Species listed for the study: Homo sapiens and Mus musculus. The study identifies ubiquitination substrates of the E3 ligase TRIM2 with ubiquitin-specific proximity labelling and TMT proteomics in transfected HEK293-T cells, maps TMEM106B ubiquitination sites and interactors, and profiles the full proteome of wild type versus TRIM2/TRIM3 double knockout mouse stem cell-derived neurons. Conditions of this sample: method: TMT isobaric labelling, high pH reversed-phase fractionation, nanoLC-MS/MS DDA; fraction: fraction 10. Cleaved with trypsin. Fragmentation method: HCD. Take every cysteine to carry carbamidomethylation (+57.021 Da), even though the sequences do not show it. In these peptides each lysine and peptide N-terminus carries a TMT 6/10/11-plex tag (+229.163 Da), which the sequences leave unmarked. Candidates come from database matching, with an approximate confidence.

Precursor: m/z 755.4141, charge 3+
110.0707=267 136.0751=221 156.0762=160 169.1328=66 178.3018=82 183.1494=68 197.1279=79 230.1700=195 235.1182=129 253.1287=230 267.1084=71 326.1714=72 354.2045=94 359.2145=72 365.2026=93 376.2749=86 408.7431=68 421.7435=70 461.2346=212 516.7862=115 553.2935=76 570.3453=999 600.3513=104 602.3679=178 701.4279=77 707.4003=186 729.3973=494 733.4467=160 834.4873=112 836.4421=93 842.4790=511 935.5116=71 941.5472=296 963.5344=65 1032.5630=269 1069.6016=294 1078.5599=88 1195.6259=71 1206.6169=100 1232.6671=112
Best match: ELQELVQYPVEHPD[Dehydrated]K, probability 90%
PTMs: dehydration on D14
Elemental formula: C98[13C]8H164N22[15N]2O30
Calculated monoisotopic mass: 2263.2254 Da
Error: -2.2 ppm
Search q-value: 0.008
Protein match: Transitional endoplasmic reticulum ATPase (VCP, P55072)
Residues: 488-502
Neutral mass: 2263.220 Da
Stretches of unproven order: L2-Q3, P13-D14
Peak annotations: 110.07 (imm. H) | 136.08 (imm. Y) | 169.13 (int(PV-CO)) | 197.13 (int(PV)) | 230.17 (cleaved tag) | 235.12 (int(HP)) | 267.11 (int(EH)) | 326.17 (int(PVE)) | 354.20 (y4++) | 359.21 (b1) | 376.27 (y1) | 516.79 (y7++) | 570.35 (y3) | 600.35 (b3) | 707.40 (y4) | 729.40 (b4) | 836.44 (y5) | 842.48 (b5) | 935.51 (y6) | 941.55 (b6) | 1032.56 (y7) | 1069.60 (b7) | 1195.63 (y8) | 1232.67 (b8)